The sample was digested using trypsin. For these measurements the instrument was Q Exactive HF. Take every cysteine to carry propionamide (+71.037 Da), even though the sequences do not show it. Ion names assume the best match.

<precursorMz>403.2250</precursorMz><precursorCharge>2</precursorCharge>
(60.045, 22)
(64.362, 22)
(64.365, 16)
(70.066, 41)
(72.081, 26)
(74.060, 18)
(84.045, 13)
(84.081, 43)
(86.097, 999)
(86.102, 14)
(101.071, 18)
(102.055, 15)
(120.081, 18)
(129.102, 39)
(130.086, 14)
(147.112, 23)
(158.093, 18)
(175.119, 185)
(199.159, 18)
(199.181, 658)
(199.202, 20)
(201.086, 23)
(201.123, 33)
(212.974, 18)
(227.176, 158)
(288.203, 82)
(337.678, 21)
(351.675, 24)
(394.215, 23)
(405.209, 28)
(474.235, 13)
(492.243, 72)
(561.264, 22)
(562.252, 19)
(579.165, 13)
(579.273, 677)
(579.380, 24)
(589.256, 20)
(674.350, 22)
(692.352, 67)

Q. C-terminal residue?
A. It is arginine (R).

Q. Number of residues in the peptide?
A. Residues: 7.

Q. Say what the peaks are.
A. 175.119 y(1) | 405.209 y(3) | 492.243 y(4) | 579.273 y(5) | 692.352 y(6) | 227.176 b(2) | 158.093 y(1)-NH3 | 474.235 y(4)-H2O | 561.264 y(5)-H2O | 562.252 y(5)-NH3 | 674.350 y(6)-H2O | 337.678 y(6)-H2O++ | 199.181 a(2) | 394.215 prec-H2O++ | 201.123 int(LS) | 60.045 S immonium | 74.060 T immonium | 84.045 E-H2O immonium | 86.097 L/I immonium | 102.055 E immonium

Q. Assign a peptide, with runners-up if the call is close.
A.
1. LLSSTER 0.99

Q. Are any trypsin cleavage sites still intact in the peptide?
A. No missed sites.

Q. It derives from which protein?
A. Dipeptidyl peptidase 3 (DPP3, A0AAA9T7D8), residues 45 to 51.